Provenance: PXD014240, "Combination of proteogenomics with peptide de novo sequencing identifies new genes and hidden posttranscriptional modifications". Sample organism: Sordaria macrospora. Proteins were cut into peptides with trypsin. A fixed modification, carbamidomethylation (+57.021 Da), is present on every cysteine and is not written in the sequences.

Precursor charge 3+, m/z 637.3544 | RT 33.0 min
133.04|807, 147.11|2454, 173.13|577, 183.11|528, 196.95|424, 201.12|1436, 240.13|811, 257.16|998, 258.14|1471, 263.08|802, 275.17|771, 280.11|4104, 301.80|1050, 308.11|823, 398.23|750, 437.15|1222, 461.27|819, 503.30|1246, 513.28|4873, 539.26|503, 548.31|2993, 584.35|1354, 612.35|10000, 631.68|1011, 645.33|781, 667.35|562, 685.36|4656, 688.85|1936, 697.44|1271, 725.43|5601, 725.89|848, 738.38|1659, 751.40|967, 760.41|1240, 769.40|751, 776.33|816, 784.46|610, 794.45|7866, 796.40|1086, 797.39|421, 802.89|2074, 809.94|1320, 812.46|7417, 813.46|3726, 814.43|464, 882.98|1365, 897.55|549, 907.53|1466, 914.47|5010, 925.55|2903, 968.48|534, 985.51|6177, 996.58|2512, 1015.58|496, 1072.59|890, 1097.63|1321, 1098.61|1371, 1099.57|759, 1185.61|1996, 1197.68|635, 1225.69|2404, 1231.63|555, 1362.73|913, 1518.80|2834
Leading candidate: RLGGEVISIATQHSSVQK
Conf.: 0.99
Other contenders: none close
Modified residues: none
Calculated mass: 1909.0381 Da
Share of listed intensity explained: 70%
Bond coverage: 12 of 17
Protein: Pyrimidine-specific carbamoyl phosphate synthase-aspartate carbamoyl transferase (SMACR_00930, A0A8S8ZWV7)
Residues: 1592-1609
Protein's organism: Sordaria macrospora
Ions assigned:
133.04|807 <?>, 147.11|2454 <y1>, 173.13|577 <internal IS-CO>, 183.11|528 <internal IS-H2O>, 196.95|424 <?>, 201.12|1436 <internal IS>, 240.13|811 <?>, 257.16|998 <y2-H2O>, 258.14|1471 <y2-NH3>, 263.08|802 <?>, 275.17|771 <y2>, 280.11|4104 <?>, 301.80|1050 <?>, 308.11|823 <?>, 398.23|750 <?>, 437.15|1222 <?>, 461.27|819 <y4>, 503.30|1246 <?>, 513.28|4873 <b5>, 539.26|503 <?>, 548.31|2993 <y5>, 584.35|1354 <a6>, 612.35|10000 <b6>, 631.68|1011 <precursor-NH3^3+>, 645.33|781 <?>, 667.35|562 <y6-H2O>, 685.36|4656 <y6>, 688.85|1936 <?>, 697.44|1271 <a7>, 725.43|5601 <b7>, 725.89|848 <?>, 738.38|1659 <?>, 751.40|967 <?>, 760.41|1240 <?>, 769.40|751 <?>, 776.33|816 <?>, 784.46|610 <a8>, 794.45|7866 <b8-H2O>, 796.40|1086 <y7-NH3>, 797.39|421 <?>, 802.89|2074 <?>, 809.94|1320 <?>, 812.46|7417 <b8>, 813.46|3726 <?>, 814.43|464 <?>, 882.98|1365 <?>, 897.55|549 <a9>, 907.53|1466 <b9-H2O>, 914.47|5010 <y8>, 925.55|2903 <b9>, 968.48|534 <y9-NH3>, 985.51|6177 <y9>, 996.58|2512 <b10>, 1015.58|496 <?>, 1072.59|890 <?>, 1097.63|1321 <b11>, 1098.61|1371 <?>, 1099.57|759 <?>, 1185.61|1996 <y11>, 1197.68|635 <?>, 1225.69|2404 <b12>, 1231.63|555 <?>, 1362.73|913 <?>, 1518.80|2834 <b15-H2O>
Likely co-fragmented peptide: CFEVSGCGPWTKPMKK/3 at m/z 637.97, with b2 (308.11), b3 (437.15), y4 (503.30), y8 (1015.58), y9 (1072.59)